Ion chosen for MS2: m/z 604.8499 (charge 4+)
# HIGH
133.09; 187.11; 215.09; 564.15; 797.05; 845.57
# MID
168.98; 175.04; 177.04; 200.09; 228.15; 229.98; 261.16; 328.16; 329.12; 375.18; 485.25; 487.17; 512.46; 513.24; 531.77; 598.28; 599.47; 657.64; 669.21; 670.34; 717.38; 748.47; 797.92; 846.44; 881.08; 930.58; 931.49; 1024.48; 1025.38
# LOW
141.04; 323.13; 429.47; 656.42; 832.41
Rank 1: TLLTQVAPPGVTAHVVDVAKMIR [0.99]
Modifications: none
Molecular formula: C108H186N30O30S
Calculated monoisotopic mass: 2415.3672 Da
Error: +1.4 ppm
Matched intensity: 57%
Backbone bonds with an ion: 12 of 22
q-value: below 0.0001
Precursor neutral mass: 2415.370 Da
Order taken from the database: T1-L2, P9-V11, T12-V15, V18-I22
Matched peaks: y1 (175.04), y6 (717.38), y7 (832.41), y8 (931.49), y12²⁺ (670.34), y15²⁺ (797.05), y15³⁺ (531.77), y16²⁺ (845.57), y16³⁺ (564.15), y17²⁺ (881.08), y18²⁺ (930.58), b2 (215.09), b3 (328.16), b4 (429.47), b6 (656.42), a2 (187.11), y14²⁺ or b22³⁺ (748.47)

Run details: The protein sample was treated with trypsin for digestion. Acquisition details: instrument Orbitrap Fusion, fragmentation HCD. The fragment scans are low resolution (about ±0.5 m/z).